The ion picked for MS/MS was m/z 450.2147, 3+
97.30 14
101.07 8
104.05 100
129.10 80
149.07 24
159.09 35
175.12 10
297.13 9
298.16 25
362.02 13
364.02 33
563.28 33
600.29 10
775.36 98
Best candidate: MQWKPDWAMR - probable, 90%
Modified residues: none
Molecular formula: C61H89N17O14S2
Calculated monoisotopic mass: 1347.6216 Da
Mass error: +0.5 ppm
Share of listed intensity explained: 60%
Backbone bonds with an ion: 3 of 9
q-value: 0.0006
Protein match: Lysine--tRNA ligase (lysS, B8GXH3)
Protein positions: 262-271
Neutral mass: 1347.622 Da
Fragment ions: 101.07 is Q immonium, 104.05 is M immonium, 159.09 is W immonium, 175.12 is y1, 563.28 is y4, 600.29 is y9-18^2, 775.36 is y6

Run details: The sample was sourced from Caulobacter vibrioides. Conditions of this sample: strain: NA1000 derivative; material: cells; extract: anti-FLAG co-immunoprecipitation after formaldehyde crosslinking. For digestion, trypsin was used. The mass spectrometer used was Q Exactive Plus, with HCD as the fragmentation method.